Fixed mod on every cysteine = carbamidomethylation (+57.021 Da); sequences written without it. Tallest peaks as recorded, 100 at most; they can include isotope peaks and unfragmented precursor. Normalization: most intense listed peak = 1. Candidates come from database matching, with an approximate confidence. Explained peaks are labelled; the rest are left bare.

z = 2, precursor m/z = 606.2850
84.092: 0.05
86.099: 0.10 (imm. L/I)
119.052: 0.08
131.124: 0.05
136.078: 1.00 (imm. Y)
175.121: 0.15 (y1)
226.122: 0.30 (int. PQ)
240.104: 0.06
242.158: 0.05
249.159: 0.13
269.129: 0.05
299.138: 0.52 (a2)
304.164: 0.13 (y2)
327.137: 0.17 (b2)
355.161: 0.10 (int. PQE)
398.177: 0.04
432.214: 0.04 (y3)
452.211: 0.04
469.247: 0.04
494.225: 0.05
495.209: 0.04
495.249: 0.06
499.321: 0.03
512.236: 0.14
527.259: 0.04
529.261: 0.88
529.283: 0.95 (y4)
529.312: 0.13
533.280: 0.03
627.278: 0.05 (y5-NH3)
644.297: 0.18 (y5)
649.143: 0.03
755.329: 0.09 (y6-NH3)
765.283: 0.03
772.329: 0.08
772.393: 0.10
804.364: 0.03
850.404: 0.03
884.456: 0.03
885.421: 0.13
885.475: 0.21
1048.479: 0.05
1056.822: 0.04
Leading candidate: YYLQDPQER (0.99)
Calculated mass: 1210.5619 Da; Intensity explained: 58%; Backbone bonds with an ion: 6 of 8; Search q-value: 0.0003; Measured neutral mass: 1210.555 Da; Order not fixed by the main ion series: L3-Q4

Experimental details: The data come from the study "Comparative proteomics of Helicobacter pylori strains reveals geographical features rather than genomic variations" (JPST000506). Sample conditions: organism: Helicobacter pylori. The proteins underwent trypsin digestion.